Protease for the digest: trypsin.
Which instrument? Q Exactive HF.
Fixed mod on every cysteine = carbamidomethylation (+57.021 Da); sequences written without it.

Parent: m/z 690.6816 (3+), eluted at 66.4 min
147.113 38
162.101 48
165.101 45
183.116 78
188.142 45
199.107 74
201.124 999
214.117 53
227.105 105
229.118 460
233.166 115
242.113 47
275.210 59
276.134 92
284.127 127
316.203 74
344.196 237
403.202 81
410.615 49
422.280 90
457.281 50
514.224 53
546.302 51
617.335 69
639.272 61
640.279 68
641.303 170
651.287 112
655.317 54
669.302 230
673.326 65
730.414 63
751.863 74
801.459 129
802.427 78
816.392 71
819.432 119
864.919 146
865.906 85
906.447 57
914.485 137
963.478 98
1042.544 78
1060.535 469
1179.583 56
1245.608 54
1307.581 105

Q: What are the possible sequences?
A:
- DLLPEGFTHPGSPNGEFKK (confidence 0.99)

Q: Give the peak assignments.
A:
m/z 201.12: a2+
m/z 1060.54: y10+
m/z 229.12: b2+
m/z 669.30: int(PEGFTH)
m/z 641.30: y12-NH3++
m/z 864.92: y16++
m/z 819.43: y7+
m/z 963.48: y9+
m/z 422.28: y3+
m/z 1042.54: y10-H2O+
m/z 751.86: y14++
m/z 816.39: y15++
m/z 673.33: int(PNGEFK)
m/z 275.21: y2+
m/z 1179.58: y11-H2O+
m/z 242.11: int(PGS)
m/z 147.11: y1+
Another precursor seems to contribute: DTSYIALASNAVR [z=2] - y5+ 546.30, y6+ 617.34, y7+ 730.41, y8+ 801.46